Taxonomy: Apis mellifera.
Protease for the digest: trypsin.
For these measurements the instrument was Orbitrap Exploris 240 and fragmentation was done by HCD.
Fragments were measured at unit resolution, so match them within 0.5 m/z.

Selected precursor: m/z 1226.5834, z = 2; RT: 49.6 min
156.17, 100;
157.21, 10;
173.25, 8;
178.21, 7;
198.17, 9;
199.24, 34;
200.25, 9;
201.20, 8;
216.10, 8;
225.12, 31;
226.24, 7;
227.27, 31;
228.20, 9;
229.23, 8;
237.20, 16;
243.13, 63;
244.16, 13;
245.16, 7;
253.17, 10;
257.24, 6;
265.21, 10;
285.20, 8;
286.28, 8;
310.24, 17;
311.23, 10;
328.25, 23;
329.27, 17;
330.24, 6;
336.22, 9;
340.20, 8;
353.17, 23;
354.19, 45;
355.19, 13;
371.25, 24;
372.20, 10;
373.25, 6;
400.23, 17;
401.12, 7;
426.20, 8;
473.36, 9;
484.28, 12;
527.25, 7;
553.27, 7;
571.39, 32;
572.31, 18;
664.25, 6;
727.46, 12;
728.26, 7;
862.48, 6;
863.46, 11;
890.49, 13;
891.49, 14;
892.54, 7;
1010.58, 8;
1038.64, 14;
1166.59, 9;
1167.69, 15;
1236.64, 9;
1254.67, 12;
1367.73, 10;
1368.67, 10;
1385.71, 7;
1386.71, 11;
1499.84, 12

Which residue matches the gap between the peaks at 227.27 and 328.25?
The spacing of 100.98 matches threonine (T), whose residue mass is 101.05.

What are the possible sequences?
LITYFDHFESMLNNGVSIQSH
Assignment confidence: 0.99

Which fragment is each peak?
- 156.17: y1
- 243.13: y2
- 371.25: y3
- 484.28: y4
- 571.39: y5
- 727.46: y7
- 227.27: b2
- 328.25: b3
- 890.49: b7
- 1166.59: b9
- 863.46: b14++
- 225.12: y2-H2O
- 353.17: y3-H2O
- 354.19: y3-NH3
- 553.27: y5-H2O
- 310.24: b3-H2O
- 473.36: b4-H2O
- 199.24: a2
- 862.48: a7
- 355.19: y3-NH3 13C
- 728.26: y7 13C

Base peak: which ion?
The m/z 156.17 peak is y1, meaning the last residue (H), charge 1+.

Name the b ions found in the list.
b2, b3, b7, b9 and b14.